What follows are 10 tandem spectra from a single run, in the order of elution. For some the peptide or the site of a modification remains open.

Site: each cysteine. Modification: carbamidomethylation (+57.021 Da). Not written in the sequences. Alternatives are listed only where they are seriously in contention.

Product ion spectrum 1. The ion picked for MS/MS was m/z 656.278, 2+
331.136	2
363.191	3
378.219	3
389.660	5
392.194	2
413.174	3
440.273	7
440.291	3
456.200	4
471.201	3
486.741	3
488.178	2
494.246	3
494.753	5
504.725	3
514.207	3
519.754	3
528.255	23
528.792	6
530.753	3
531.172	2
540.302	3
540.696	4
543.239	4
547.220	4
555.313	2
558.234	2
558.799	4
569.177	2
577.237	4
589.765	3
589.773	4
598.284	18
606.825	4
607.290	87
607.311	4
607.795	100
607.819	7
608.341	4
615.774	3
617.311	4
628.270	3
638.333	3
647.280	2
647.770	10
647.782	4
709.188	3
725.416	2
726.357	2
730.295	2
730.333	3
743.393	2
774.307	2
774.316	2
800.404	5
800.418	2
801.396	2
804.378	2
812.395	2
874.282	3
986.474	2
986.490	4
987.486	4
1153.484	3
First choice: SAS(ph)WGSTDHRK (prob. 0.99)
Calculated monoisotopic mass: 1310.5405 Da | Cleavages seen: 5 of 10 | Organism: Homo sapiens | Measured neutral mass: 1310.541 Da
Ion assignments:
440.273 → y3
743.393 → y6
800.404 → y7
986.474 → y8
1153.484 → y9
577.237 → y9++
569.177 → b5
638.333 → y5-H2O
726.357 → y6-NH3
363.191 → y6-H2O++
392.194 → y7-NH3++
528.255 → y9-H3PO4++
471.201 → b5-H3PO4
558.234 → b6-H3PO4
774.307 → b8-H3PO4
607.290 → precursor-H3PO4++
647.280 → precursor-H2O++
647.770 → precursor-NH3++
607.795 → precursor-H3PO4++ isotope

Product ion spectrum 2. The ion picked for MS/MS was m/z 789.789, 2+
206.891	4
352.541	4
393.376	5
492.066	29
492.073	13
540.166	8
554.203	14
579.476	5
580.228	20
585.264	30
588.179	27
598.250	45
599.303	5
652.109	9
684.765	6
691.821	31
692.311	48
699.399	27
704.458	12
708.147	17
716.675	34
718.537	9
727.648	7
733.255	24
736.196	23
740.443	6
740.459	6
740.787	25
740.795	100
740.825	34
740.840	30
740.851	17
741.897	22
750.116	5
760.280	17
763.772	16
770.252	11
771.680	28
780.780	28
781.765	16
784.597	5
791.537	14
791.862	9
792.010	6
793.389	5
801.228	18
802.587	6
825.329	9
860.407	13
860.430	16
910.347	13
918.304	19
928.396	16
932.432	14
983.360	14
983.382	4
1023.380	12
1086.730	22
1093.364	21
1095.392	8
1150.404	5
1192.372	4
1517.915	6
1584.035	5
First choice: S(ph)ESPCLRDS(ph)PDR (prob. 0.60) / SES(ph)PCLRDS(ph)PDR (prob. 0.30)
The peaks do not settle the modification site.
Organism: Homo sapiens | Measured neutral mass: 1577.563 Da
Ion assignments (first sequence):
554.203 → y4
825.329 → y6
598.250 → y9++
910.347 → b7
1192.372 → b9
588.179 → b9-NH3++
740.795 → precursor-H3PO4++
780.780 → precursor-H2O++

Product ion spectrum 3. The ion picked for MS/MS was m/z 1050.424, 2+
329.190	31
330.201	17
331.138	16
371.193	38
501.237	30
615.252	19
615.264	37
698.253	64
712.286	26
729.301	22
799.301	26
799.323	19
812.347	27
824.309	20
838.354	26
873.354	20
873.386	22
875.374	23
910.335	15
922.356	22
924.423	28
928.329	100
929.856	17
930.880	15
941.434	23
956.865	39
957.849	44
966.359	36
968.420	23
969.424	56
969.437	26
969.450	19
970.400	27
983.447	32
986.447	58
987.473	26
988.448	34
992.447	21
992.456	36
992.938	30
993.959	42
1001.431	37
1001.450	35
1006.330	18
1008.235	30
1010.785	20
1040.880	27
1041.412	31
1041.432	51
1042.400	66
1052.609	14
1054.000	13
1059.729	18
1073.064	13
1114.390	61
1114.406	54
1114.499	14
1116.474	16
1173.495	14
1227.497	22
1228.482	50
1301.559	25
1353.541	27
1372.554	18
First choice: AVAEEDNGSIGEETDSS(ph)PGR (prob. 0.85) / AVAEEDNGSIGEETDS(ph)SPGR (prob. 0.10)
The peaks do not settle the modification site.
Calculated monoisotopic mass: 2098.8328 Da | Cleavages seen: 10 of 19 | Organism: Homo sapiens | Measured neutral mass: 2098.833 Da
Ion assignments (first sequence):
329.190 → y3
698.253 → y6
799.301 → y7
928.329 → y8
1114.406 → y10
1227.497 → y11
929.856 → y17++
371.193 → b4
615.264 → b6
729.301 → b7
873.354 → b9
986.447 → b10
1301.559 → b13
910.335 → y8-H2O
1353.541 → y13-H2O
956.865 → y18-NH3++
712.286 → b7-NH3
968.420 → b10-H2O
969.424 → b10-NH3
1001.431 → precursor-H3PO4++
1041.412 → precursor-H2O++

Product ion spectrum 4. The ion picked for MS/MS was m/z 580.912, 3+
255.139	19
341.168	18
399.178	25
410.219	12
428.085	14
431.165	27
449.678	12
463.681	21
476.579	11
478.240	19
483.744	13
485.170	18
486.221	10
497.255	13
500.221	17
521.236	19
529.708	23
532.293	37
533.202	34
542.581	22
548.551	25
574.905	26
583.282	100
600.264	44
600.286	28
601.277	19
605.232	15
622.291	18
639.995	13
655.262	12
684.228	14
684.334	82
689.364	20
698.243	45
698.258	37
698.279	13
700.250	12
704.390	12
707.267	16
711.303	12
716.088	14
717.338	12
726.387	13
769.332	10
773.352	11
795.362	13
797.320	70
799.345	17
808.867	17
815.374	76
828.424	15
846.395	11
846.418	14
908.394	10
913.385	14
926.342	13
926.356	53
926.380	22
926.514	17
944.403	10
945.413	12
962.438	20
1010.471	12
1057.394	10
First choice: SRAS(ph)TDVEMTSSAYR (prob. 0.45) / S(ph)RASTDVEMTSSAYR (prob. 0.35) / SRAST(ph)DVEMTSSAYR (prob. 0.10)
The peaks do not settle the modification site.
Organism: Homo sapiens | Measured neutral mass: 1739.714 Da
Ion assignments (first sequence):
583.282 → y5
684.334 → y6
815.374 → y7
944.403 → y8
698.243 → b6
797.320 → b7
926.356 → b8
463.681 → b8++
1057.394 → b9
478.240 → y4-H2O
399.178 → y7-H2O++
926.380 → y8-H2O
600.264 → b6-H3PO4
574.905 → precursor-H2O+++
945.413 → y8 isotope

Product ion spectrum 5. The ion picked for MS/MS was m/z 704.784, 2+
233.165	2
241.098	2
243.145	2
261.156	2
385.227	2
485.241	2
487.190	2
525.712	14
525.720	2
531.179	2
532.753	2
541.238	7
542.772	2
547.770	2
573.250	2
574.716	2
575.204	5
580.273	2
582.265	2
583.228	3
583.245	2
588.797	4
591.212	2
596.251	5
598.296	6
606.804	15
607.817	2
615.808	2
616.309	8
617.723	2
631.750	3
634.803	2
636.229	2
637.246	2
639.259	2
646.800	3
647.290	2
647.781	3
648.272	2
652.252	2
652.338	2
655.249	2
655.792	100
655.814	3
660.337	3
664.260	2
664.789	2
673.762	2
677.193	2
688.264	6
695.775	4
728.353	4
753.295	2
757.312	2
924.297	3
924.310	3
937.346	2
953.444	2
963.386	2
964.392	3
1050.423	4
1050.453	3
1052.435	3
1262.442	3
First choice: FLSHS(ph)TDS(ph)LNK (prob. 0.95)
Calculated monoisotopic mass: 1407.5473 Da | Cleavages seen: 8 of 10 | Organism: Homo sapiens | Measured neutral mass: 1407.553 Da
Ion assignments:
541.238 → y4
757.312 → y6
924.310 → y7
531.179 → y8++
261.156 → b2
485.241 → b4
652.252 → b5
753.295 → b6
574.716 → b9++
1262.442 → b10
963.386 → y8-H3PO4
525.712 → y9-H3PO4++
582.265 → y10-H3PO4++
243.145 → b2-H2O
937.346 → b8-H3PO4
1050.423 → b9-H3PO4
525.720 → b9-H3PO4++
233.165 → a2
655.792 → precursor-H3PO4++
695.775 → precursor-H2O++

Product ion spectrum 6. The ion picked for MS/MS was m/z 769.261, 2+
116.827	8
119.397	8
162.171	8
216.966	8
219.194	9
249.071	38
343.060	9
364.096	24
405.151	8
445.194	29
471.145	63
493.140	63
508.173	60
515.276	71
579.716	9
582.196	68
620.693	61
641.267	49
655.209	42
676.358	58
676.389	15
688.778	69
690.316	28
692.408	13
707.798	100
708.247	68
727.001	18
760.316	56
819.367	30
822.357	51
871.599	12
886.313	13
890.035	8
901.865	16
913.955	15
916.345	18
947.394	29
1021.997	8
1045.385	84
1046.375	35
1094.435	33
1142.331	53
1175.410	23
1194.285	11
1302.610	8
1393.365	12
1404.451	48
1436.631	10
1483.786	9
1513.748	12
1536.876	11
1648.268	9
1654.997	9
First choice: YVIS(ph)DEEEEDDD (prob. 0.90)
Calculated monoisotopic mass: 1536.5029 Da | Cleavages seen: 5 of 11 | Organism: Homo sapiens | Measured neutral mass: 1536.507 Da
Ion assignments:
249.071 → y2
364.096 → y3
493.140 → y4
916.345 → b7
1045.385 → b8
1404.451 → b11
947.394 → b8-H3PO4

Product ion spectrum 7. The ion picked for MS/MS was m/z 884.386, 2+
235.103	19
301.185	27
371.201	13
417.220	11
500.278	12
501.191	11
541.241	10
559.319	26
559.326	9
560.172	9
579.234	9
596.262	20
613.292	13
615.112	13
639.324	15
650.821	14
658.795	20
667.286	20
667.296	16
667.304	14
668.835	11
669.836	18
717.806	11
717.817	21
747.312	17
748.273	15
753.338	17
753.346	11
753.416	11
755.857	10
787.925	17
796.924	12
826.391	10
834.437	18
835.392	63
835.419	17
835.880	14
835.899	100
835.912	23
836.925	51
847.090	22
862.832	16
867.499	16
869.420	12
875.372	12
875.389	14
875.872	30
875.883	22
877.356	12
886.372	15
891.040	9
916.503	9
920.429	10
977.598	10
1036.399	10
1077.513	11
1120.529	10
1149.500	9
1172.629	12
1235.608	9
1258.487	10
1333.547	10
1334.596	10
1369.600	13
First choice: DFATPSLHTSDQS(ph)PGK (prob. 0.80) / DFATPSLHTS(ph)DQSPGK (prob. 0.15)
The peaks do not settle the modification site.
Organism: Homo sapiens | Measured neutral mass: 1766.757 Da
Ion assignments (first sequence):
301.185 → y3
1036.399 → y9
1149.500 → y10
667.296 → y12++
717.817 → y13++
753.338 → y14++
869.420 → b8
613.292 → y6-H3PO4
1235.608 → y12-H3PO4
668.835 → y13-H3PO4++
1369.600 → b13-H3PO4
235.103 → a2
835.392 → precursor-H3PO4++
875.372 → precursor-H2O++
875.872 → precursor-NH3++
835.899 → precursor-H3PO4++ isotope

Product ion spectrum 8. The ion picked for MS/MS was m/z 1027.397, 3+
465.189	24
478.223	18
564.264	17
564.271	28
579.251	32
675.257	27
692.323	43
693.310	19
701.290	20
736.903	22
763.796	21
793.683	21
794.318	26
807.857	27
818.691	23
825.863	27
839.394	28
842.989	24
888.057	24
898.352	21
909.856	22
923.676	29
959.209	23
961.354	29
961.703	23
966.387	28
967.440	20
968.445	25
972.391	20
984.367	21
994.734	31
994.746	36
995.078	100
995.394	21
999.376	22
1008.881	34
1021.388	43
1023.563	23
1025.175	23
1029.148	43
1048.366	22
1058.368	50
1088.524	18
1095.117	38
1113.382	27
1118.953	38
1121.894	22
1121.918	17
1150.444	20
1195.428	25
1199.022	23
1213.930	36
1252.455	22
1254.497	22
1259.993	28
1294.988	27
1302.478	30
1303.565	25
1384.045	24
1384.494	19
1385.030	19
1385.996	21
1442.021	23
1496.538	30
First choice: VVDYSQFQES(ph)DDADEDYGRDS(ph)GPPTK (prob. 0.40) / VVDYSQFQES(ph)DDADEDY(ph)GRDSGPPTK (prob. 0.25) / VVDYSQFQES(ph)DDADEDYGRDSGPPT(ph)K (prob. 0.15) / another sequence or form (prob. 0.20)
The peaks do not settle the modification site.
Measured neutral mass: 3079.169 Da
Ion assignments (first sequence):
579.251 → y10++
701.290 → y12++
794.318 → y14++
1302.478 → y22++
961.354 → y24+++
564.264 → b5
692.323 → b6
839.394 → b7
967.440 → b8
1150.444 → b19++
1254.497 → y11-H2O
1048.366 → y18-H2O++
994.734 → precursor-H3PO4+++
1021.388 → precursor-H2O+++

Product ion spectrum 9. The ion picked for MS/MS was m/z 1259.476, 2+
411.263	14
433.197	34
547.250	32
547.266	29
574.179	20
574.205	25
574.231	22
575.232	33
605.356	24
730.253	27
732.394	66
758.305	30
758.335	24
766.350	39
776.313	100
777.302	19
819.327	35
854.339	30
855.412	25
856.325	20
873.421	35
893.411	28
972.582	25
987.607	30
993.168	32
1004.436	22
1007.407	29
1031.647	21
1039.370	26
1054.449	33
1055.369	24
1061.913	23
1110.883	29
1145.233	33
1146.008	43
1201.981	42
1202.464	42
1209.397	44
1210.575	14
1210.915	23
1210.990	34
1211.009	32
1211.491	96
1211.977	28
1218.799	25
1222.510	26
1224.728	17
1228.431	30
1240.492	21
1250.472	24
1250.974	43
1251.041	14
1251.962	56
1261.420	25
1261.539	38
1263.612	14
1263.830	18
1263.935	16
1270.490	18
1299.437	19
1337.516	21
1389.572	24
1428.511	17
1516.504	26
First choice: EMDESLANLSEDEYYS(ph)EEER (prob. 0.80) / EMDESLANLSEDEY(ph)YSEEER (prob. 0.05) / another sequence or form (prob. 0.15)
The peaks do not settle the modification site.
Organism: Homo sapiens | Measured neutral mass: 2516.937 Da
Ion assignments (first sequence):
433.197 → y3
1055.369 → y7
1299.437 → y9
1428.511 → y10
1007.407 → y16++
776.313 → b7
574.179 → b5-H2O
758.305 → b7-H2O
1250.472 → precursor-H2O++
1250.974 → precursor-NH3++

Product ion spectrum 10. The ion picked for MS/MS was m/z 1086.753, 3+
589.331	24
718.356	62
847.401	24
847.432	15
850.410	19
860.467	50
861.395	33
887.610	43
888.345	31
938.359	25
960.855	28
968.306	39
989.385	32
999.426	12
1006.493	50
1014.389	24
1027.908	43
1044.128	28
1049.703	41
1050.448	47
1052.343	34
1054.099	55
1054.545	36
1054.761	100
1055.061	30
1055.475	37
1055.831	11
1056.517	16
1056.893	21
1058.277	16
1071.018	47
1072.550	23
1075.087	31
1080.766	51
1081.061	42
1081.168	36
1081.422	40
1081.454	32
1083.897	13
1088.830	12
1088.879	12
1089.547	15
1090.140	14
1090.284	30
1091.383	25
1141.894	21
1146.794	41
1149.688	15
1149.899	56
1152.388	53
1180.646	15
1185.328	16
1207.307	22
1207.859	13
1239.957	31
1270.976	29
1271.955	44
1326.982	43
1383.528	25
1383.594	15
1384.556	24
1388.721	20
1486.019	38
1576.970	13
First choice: TEQDHYETDYTTGGES(ph)CDELEEDWIR (prob. 0.30) / T(ph)EQDHYETDYTTGGESCDELEEDWIR (prob. 0.10) / TEQDHYETDY(ph)TTGGESCDELEEDWIR (prob. 0.05) / TEQDHY(ph)ETDYTTGGESCDELEEDWIR (prob. 0.05) / another sequence or form (prob. 0.50)
The peaks do not settle the modification site.
Measured neutral mass: 3257.237 Da
Ion assignments (first sequence):
718.356 → y5
847.401 → y6
938.359 → y15++
1383.528 → b11
1149.899 → b19++
1486.019 → b24++
1326.982 → b22-NH3++
1054.099 → precursor-H3PO4+++
1080.766 → precursor-H2O+++
1081.061 → precursor-NH3+++

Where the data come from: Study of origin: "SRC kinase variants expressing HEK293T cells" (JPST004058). Species of origin: Homo sapiens. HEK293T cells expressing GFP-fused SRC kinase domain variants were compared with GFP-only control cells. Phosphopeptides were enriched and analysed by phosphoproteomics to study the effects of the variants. The sample: strain: HEK293T; material: cell lysate; extract: TiO2 phosphopeptide enrichment; genotype: GFP only (control). The peptides result from digestion with trypsin.